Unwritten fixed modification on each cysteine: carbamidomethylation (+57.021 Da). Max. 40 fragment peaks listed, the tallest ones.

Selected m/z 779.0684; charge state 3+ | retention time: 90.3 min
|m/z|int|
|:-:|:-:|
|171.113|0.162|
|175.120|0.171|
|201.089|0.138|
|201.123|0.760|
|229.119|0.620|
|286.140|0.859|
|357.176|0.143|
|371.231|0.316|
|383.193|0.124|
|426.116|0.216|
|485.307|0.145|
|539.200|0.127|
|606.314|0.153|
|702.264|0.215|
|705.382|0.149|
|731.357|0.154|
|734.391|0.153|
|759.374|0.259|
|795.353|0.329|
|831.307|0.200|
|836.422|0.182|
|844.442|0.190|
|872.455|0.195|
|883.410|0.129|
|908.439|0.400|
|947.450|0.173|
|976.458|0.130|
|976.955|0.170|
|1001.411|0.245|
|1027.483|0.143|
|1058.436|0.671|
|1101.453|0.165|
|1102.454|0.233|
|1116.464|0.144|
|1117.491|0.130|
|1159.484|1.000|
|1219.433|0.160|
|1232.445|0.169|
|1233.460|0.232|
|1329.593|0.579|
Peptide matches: {"AM(+15.99)LQDIAILTGGQVISEDLGM(+15.99)K": "about even"}
Observed mass: 2334.183 Da
Peaks accounted for:
795.35,y7
908.44,y8
759.37,b7
872.46,b8
731.36,y7-CH4SO
844.44,y8-CH4SO

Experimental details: The digestion used trypsin. For these measurements the instrument was Q Exactive HF-X and fragmentation was done by HCD.